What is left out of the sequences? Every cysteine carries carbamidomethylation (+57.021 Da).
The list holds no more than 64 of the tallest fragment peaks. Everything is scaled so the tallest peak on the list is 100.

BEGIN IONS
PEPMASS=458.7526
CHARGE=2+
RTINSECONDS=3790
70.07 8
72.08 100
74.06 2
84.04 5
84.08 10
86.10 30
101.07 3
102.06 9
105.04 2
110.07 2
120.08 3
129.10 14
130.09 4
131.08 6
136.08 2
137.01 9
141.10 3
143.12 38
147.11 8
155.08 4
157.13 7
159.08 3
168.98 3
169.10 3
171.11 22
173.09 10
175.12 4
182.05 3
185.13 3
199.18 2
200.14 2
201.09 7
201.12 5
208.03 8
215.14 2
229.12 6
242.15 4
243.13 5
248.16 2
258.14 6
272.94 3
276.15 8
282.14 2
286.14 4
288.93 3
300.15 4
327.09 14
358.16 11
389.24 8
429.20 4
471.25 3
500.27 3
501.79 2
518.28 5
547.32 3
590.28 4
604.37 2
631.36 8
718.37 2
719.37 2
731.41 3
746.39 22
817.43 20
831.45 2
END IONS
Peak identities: 147.11 [y1]; 276.15 [y2]; 389.24 [y3]; 518.28 [y4]; 631.36 [y5]; 746.39 [y6]; 817.43 [y7]; 171.11 [b2]; 286.14 [b3]; 129.10 [y1-H2O]; 130.09 [y1-NH3]; 500.27 [y4-H2O]; 143.12 [a2]; 258.14 [a3]; 201.12 [int(DL-CO)]; 215.14 [int(LE-CO)]; 229.12 [int(DL)]; 243.13 [int(LE)]; 300.15 [int(ADL)]; 358.16 [int(DLE)]; 429.20 [int(ADLE)]; 471.25 [int(DLEL)]; 72.08 [V immonium]; 84.04 [E-H2O immonium]; 84.08 [K-NH3 immonium]; 86.10 [L/I immonium]; 102.06 [E immonium]
ID: VADLELEK
Estimated confidence: firm
Competing matches: -
Modifications: none | Molecular formula: C40H69N9O15 | Backbone bonds with an ion: 7 of 7 | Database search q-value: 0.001 | Residues whose order the peaks leave open: none

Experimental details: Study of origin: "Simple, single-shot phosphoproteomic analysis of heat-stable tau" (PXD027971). Organisms in this study: Macaca mulatta and Rattus norvegicus. Sample conditions: material: dorsolateral prefrontal cortex; time: 19.5 years of age; age group: aged, low tau phosphorylation; extract: heat-stable fraction, total lysate (unenriched). Digestion was done with trypsin. The data come from Q Exactive.